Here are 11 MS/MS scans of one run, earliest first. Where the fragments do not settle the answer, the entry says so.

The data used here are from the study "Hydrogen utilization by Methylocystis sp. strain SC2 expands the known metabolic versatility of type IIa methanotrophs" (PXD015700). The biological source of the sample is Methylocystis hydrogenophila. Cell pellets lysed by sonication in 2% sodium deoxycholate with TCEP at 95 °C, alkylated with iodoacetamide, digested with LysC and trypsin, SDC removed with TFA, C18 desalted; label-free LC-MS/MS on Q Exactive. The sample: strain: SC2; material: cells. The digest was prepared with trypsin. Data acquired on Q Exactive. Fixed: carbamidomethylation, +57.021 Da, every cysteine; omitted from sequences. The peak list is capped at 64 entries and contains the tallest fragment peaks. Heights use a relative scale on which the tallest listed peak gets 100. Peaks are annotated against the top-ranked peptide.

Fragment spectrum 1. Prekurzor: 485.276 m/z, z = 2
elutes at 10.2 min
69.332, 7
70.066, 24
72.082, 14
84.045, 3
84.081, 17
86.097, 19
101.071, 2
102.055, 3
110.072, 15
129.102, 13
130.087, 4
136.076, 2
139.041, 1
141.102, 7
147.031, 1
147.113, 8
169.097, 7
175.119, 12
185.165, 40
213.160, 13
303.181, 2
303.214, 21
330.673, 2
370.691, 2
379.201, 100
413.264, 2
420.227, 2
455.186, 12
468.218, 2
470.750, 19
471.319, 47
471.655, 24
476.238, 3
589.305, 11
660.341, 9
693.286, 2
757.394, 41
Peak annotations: 70.066 = Imm-P, 72.082 = Imm-V, 84.081 = Imm-K-NH3, 86.097 = Imm-L/I, 141.102 = internal-PA-CO, 169.097 = internal-PA, 175.119 = y1, 185.165 = a2, 213.160 = b2, 303.214 = y2, 330.673 = y6^2+, 370.691 = y7-NH3^2+, 379.201 = y7^2+, 455.186 = internal-PAGND, 589.305 = y5, 660.341 = y6, 757.394 = y7
Best hit: VIPAGNDKR
Confidence: 0.80

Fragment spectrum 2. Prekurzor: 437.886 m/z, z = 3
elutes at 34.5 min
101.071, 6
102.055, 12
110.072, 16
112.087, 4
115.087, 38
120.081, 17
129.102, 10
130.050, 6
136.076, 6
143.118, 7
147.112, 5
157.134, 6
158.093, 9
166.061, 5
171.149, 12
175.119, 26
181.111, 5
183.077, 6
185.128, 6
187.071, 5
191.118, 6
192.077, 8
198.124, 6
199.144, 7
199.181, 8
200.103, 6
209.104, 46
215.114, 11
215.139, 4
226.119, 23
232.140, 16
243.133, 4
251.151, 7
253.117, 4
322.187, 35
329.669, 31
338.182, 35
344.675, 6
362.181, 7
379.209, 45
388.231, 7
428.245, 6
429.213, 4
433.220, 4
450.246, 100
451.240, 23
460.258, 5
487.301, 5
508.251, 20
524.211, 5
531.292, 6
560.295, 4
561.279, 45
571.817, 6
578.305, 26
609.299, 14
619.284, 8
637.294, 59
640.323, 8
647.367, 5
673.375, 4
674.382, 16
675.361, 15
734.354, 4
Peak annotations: -
Best hit: none found

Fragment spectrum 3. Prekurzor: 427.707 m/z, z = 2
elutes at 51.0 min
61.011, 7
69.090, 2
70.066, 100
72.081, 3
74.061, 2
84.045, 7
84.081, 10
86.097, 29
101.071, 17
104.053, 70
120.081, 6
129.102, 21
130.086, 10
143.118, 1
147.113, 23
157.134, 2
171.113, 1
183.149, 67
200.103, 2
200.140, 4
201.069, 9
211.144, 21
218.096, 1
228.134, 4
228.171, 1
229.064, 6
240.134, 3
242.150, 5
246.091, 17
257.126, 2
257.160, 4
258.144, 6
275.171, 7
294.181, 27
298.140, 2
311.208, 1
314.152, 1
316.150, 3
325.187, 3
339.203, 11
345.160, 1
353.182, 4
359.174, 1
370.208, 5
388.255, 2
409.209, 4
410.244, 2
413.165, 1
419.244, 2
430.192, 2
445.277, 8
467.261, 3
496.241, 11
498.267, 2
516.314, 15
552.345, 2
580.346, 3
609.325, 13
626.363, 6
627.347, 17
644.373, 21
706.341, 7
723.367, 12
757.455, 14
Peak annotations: 72.081 = Imm-V, 84.045 = Imm-E-H2O, 84.081 = Imm-K-NH3, 104.053 = Imm-M, 120.081 = Imm-F, 129.102 = y1-H2O, 130.086 = y1-NH3, 147.113 = y1, 218.096 = a2, 229.064 = b2-NH3, 246.091 = b2, 258.144 = y2-H2O, 345.160 = b3, 353.182 = y6-H2O^2+, 609.325 = y5, 706.341 = y6-NH3, 723.367 = y6
Best hit: MNVSFEK
Confidence: 0.50

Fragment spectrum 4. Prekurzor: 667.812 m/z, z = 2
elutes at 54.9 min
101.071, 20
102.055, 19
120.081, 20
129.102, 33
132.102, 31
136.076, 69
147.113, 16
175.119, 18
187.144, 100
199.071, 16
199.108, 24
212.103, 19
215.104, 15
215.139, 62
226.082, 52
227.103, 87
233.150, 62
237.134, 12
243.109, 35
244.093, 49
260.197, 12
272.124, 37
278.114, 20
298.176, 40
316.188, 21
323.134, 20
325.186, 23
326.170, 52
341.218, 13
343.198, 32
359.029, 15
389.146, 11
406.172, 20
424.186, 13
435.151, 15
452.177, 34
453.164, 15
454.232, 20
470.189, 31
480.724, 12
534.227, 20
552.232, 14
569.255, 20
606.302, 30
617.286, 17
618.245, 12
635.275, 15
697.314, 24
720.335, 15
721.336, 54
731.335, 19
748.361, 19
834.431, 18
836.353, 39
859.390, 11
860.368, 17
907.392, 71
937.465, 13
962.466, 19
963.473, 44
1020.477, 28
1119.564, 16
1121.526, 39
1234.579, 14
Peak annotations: 101.071 = Imm-Q, 102.055 = a1, 132.102 = y1, 136.076 = Imm-Y, 215.139 = y2-H2O, 226.082 = b2-H2O, 233.150 = y2, 244.093 = b2, 323.134 = b3-H2O, 326.170 = internal-PEV, 343.198 = y3-H2O, 406.172 = internal-YNQ, 452.177 = b4-H2O, 453.164 = b4-NH3, 454.232 = internal-PEVGA, 470.189 = b4, 552.232 = b5-NH3, 569.255 = b5, 697.314 = b7, 748.361 = y7-H2O, 860.368 = b8
Best hit: ENPEVGAYNQTI
Confidence: 0.90
Mods: none
Intensity explained: 38%
Bond coverage: 7 of 11

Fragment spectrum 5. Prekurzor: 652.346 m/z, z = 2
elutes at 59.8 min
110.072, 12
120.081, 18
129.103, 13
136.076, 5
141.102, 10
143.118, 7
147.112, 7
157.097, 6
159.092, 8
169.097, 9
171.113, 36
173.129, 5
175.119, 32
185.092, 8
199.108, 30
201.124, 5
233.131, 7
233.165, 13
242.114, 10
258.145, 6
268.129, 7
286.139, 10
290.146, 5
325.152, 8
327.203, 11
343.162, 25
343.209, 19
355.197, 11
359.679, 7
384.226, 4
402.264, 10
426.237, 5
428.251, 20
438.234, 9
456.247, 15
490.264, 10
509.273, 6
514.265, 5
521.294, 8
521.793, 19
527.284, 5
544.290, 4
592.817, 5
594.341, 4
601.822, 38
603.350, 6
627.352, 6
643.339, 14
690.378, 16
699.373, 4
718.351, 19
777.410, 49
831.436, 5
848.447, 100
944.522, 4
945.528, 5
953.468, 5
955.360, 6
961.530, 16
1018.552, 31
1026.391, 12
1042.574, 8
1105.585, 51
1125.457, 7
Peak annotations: -
Best hit: not identified
Part of the spectrum fits: DVEDHGCAAAVLPYDPAR, charge 3, m/z 652.63; its peaks: 175.119 = y1, 343.209 = y3, 718.351 = y6, 831.436 = y7, 955.360 = b9, 1026.391 = b10, 1125.457 = b11

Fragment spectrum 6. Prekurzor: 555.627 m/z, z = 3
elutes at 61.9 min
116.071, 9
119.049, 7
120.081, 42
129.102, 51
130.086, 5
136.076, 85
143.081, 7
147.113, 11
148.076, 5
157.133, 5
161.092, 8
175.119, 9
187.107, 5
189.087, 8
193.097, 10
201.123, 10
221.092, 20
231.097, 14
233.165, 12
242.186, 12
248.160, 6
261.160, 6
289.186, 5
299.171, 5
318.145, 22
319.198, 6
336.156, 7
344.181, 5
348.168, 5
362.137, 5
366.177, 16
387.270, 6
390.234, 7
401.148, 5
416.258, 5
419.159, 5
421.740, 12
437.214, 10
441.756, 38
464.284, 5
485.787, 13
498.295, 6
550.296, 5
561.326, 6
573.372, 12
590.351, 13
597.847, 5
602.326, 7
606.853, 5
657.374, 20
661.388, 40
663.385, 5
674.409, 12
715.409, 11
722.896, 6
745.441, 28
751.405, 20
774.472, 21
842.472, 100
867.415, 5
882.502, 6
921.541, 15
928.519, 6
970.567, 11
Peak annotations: 136.076 = Imm-Y, 175.119 = y1, 193.097 = a2, 221.092 = b2, 344.181 = internal-TEL, 362.137 = internal-MTE, 387.270 = y3, 419.159 = internal-GMTE, 421.740 = y8^2+, 485.787 = y9^2+, 573.372 = y5, 597.847 = y11-H2O^2+, 606.853 = y11^2+, 657.374 = y12^2+, 722.896 = y13^2+, 751.405 = y14^2+, 842.472 = y8, 970.567 = y9
Best hit: YGMTELKPGDSVLVR
Confidence: 0.99
Mods: none
Intensity explained: 39%
Bond coverage: 9 of 14
Probable second peptide in the scan: DLHAILEATK, charge 2, m/z 555.81; its peaks: 147.113 = y1, 248.160 = y2, 319.198 = y3, 366.177 = b3, 437.214 = b4, 550.296 = b5, 561.326 = y5, 663.385 = b6, 674.409 = y6, 745.441 = y7, 882.502 = y8

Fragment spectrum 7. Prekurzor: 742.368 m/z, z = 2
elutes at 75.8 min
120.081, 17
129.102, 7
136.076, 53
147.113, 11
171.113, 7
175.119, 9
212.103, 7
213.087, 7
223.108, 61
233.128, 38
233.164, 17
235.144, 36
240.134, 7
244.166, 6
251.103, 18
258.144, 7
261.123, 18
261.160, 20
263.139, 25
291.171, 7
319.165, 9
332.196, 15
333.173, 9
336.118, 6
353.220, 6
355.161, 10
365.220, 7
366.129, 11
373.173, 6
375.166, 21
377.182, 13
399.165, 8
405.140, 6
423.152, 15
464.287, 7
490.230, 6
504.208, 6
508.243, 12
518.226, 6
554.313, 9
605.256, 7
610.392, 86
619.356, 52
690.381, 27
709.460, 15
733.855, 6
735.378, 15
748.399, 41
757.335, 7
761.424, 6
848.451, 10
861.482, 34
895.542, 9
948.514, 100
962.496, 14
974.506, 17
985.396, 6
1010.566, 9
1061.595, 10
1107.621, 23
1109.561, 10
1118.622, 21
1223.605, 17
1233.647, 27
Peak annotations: -
Best hit: none found
Part of the spectrum fits: YVNPDWVPPAVVK, charge 2, m/z 742.40; its peaks: 147.113 = y1, 263.139 = b2, 377.182 = b3, 610.392 = y6, 709.460 = y7, 895.542 = y8, 1010.566 = y9, 1107.621 = y10

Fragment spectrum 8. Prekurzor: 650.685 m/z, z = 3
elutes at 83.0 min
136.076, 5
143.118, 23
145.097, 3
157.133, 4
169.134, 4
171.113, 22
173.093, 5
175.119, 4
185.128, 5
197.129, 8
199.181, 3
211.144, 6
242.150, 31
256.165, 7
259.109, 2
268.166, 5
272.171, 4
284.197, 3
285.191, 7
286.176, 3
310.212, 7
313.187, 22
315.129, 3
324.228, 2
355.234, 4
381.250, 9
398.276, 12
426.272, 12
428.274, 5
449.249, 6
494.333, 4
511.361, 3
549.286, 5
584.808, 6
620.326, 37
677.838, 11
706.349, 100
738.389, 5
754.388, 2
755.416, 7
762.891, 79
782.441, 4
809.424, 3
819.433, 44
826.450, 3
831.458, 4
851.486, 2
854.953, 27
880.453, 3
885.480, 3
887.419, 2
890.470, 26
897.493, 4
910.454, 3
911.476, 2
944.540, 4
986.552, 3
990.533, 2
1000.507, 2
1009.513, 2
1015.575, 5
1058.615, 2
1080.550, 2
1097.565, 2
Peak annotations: -
Best hit: no peptide assigned

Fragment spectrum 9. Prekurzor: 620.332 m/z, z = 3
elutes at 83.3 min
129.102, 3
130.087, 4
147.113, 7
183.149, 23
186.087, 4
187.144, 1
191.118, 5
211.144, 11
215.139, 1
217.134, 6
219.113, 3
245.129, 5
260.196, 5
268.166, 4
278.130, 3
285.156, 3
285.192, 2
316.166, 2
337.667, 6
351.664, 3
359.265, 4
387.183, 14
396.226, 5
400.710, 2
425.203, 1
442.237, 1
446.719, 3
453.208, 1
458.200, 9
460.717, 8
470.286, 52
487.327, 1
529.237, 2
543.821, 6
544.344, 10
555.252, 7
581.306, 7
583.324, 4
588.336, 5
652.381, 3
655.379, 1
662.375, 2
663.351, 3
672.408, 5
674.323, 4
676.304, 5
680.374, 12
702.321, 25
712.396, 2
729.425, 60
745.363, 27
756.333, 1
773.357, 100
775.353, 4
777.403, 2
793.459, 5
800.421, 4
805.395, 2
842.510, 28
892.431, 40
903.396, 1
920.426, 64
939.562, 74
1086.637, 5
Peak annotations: -
Best hit: unknown

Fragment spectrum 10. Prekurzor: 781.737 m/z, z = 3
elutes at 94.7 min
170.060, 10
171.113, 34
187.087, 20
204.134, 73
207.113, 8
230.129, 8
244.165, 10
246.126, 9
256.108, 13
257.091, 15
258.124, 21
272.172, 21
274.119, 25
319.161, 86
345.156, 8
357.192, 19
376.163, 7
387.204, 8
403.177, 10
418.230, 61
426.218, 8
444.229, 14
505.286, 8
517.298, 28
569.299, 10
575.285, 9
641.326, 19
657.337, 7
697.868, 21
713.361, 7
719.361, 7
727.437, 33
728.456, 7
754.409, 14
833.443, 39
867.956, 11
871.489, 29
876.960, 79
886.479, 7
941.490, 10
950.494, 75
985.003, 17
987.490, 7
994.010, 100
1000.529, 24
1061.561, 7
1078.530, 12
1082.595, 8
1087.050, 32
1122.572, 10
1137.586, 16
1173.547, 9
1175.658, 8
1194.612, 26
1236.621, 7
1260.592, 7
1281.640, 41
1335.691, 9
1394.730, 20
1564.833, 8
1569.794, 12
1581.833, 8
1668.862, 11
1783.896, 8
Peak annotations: -
Best hit: unidentified

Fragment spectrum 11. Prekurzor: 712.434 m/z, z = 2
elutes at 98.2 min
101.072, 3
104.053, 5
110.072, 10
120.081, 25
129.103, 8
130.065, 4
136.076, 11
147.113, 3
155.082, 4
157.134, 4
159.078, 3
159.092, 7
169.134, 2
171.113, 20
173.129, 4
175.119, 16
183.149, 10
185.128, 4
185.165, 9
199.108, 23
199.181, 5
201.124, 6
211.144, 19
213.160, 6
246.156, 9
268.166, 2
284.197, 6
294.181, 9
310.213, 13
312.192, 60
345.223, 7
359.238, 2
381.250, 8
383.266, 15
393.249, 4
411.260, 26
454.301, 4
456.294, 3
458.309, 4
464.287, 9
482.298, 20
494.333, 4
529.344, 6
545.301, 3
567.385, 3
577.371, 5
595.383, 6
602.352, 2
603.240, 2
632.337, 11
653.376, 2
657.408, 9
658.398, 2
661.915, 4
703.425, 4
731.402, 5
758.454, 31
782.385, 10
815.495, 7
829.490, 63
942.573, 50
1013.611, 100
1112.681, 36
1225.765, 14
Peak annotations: -
Best hit: unidentified